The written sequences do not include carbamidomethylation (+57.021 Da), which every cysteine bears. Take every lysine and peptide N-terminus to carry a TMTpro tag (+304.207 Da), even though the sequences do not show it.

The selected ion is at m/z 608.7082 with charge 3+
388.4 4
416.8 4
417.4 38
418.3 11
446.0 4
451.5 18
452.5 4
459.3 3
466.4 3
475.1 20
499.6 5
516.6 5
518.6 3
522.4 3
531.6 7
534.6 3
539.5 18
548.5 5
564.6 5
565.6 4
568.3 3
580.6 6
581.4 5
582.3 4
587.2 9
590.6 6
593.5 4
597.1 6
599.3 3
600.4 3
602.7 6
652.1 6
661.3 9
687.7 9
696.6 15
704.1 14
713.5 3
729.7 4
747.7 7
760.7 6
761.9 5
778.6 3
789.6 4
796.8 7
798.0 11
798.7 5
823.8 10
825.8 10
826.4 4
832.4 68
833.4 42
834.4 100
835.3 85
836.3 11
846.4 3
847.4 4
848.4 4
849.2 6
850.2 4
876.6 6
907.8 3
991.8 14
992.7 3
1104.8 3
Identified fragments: y1 (451.5); y4++ (417.4); y5++ (475.1); y6++ (539.5); y9++ (704.1); b2 (531.6); b4 (747.7); b5 (876.6); b6 (991.8); b7 (1104.8); b9++ (687.7); y1 iso1 (452.5); b6 iso1 (992.7)
Top hit: LISEEDLLRK, probability 98%
PTMs: only the fixed ones | Formula: C69[13C]14H144N16[15N]4O24 | Calculated monoisotopic mass: 1823.1013 Da | Mass error: +0.8 ppm | Share of listed intensity explained: 23% | Bond coverage: 7 of 9 | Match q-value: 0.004 | Precursor neutral mass: 1823.103 Da

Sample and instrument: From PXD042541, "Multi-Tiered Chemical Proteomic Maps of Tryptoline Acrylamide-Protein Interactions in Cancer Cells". Organism(s): Homo sapiens. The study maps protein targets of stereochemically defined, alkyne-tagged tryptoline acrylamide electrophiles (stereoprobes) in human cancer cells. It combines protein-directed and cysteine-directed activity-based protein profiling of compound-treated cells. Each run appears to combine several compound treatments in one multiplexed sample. Sample details: strain: Ramos; material: cells. The digest was prepared with trypsin. Spectra were acquired by CID fragmentation. The fragment scans are low resolution (about ±0.5 m/z).